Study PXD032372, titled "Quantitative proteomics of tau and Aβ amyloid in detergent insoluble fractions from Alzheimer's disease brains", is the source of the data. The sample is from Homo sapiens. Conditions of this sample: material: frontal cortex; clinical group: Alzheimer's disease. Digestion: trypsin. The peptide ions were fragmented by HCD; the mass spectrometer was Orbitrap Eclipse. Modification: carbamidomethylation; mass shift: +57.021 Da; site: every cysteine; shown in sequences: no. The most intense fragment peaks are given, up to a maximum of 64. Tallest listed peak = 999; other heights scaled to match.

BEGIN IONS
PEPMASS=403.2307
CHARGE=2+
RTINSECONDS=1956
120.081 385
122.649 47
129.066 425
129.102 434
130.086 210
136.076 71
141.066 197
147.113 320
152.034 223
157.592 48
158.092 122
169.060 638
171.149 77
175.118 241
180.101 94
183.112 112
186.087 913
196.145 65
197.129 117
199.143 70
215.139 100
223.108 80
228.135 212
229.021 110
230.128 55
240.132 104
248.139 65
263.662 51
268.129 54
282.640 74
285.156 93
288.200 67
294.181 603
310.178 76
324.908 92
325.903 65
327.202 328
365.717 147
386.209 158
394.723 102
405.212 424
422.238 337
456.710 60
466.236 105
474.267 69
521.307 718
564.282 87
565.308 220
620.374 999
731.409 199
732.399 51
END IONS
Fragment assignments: y1 +K (147.11), y2 +F (294.18), y3 +Q (422.24), y4 +V (521.31), y5 +V (620.37), b2 +GQ (186.09), b3 +V (285.16), y1-H2O (129.10), y1-NH3 (130.09), y3-NH3 (405.21), y6-NH3 (731.41), b2-NH3 (169.06), b3-NH3 (268.13), a2 (158.09), precursor-NH3^2 (394.72), internal VV-CO (171.15), internal VV (199.14), internal QV (228.14), internal QVV (327.20), internal VVQF (474.27), imm(F) (120.08)
Leading candidate: GQVVQFK
Probability: 99%
Modified residues: none; Theoretical neutral mass: 804.4494 Da; Mass error: -3.2 ppm; Matched intensity: 68%; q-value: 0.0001; Organism: Homo sapiens; Neutral mass: 804.447 Da